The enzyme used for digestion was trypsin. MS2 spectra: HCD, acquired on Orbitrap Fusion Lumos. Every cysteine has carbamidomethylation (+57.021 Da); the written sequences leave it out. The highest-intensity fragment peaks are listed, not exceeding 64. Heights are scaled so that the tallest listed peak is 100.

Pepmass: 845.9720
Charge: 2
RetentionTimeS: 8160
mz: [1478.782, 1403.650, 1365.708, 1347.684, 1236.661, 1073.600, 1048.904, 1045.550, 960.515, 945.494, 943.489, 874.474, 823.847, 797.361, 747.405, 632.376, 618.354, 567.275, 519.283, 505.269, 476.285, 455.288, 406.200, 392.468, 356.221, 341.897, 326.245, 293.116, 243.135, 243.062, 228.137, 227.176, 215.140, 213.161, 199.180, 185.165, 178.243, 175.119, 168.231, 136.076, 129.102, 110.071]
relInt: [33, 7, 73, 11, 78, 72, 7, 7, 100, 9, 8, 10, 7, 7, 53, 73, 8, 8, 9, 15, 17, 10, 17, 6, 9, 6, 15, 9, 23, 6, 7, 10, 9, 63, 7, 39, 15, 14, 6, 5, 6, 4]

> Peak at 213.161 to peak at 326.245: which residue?
The match is leucine or isoleucine (L/I): gap 113.084, residue mass 113.084.

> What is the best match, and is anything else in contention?
VLIEYLNVDGVTTVR [firm, 99%]

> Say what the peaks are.
- Y immonium, 136.076
- y1, 175.119
- a2, 185.165
- internal LI-CO, 199.180
- b2, 213.161
- internal IE-CO, 215.140
- internal LI, 227.176
- internal LN, 228.137
- internal IE, 243.135
- internal EY, 293.116
- b3, 326.245
- internal LIE, 356.221
- internal IEY, 406.200
- b4, 455.288
- y4, 476.285
- internal LIEY, 519.283
- b5, 618.354
- y6, 632.376
- y7, 747.405
- y9-NH3, 943.489
- y9, 960.515
- y10, 1073.600
- y11, 1236.661
- y12, 1365.708
- y13, 1478.782

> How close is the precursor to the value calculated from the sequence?
The calculated value is m/z 845.9723, and the resulting error is -0.4 ppm.

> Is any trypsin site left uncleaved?
No site was missed.